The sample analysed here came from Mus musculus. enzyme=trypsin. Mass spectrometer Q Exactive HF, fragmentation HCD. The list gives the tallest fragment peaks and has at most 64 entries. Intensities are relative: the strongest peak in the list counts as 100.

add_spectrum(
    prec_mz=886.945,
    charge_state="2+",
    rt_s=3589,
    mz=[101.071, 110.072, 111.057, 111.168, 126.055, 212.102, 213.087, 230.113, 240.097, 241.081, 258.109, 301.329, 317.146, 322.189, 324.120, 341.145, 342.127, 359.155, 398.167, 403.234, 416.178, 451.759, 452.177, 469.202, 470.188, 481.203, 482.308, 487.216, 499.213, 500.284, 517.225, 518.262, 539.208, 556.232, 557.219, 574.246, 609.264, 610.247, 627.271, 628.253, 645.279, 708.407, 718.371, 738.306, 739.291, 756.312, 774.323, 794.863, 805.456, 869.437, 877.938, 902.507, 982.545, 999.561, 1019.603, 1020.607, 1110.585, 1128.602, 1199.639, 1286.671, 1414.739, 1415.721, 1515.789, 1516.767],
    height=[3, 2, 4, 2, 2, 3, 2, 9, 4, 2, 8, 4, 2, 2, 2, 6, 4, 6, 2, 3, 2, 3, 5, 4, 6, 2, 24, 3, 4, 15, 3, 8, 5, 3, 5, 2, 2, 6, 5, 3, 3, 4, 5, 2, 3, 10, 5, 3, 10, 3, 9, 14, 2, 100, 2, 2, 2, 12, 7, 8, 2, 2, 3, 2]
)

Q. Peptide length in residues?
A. Peptide length = 16 residues.

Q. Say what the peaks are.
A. 482.308: y4; 708.407: y6 +PE; 805.456: y7 +P; 902.507: y8 +P; 451.759: y8++; 999.561: y9 +P; 500.284: y9++; 1128.602: y10 +E; 1199.639: y11 +A; 1286.671: y12 +S; 1414.739: y13 +Q; 1515.789: y14 +T; 258.109: b2 +QE; 359.155: b3 +T; 487.216: b4 +Q; 574.246: b5 +S; 645.279: b6 +A; 774.323: b7 +E; 1110.585: y10-H2O; 240.097: b2-H2O; 241.081: b2-NH3; 341.145: b3-H2O; 342.127: b3-NH3; 469.202: b4-H2O; 470.188: b4-NH3; 556.232: b5-H2O; 557.219: b5-NH3; 627.271: b6-H2O; 628.253: b6-NH3; 756.312: b7-H2O; 101.071: a1; 230.113: a2; 877.938: prec-H2O++; 317.146: internal TQS; 416.178: internal QSAE; 518.262: internal PPPPE

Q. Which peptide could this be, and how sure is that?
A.
- QETQSAEPPPPEPPRI (prob. 99%)

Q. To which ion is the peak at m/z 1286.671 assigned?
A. m/z 1286.671 = y12; the last 12 residues (SAEPPPPEPPRI), charge 1+.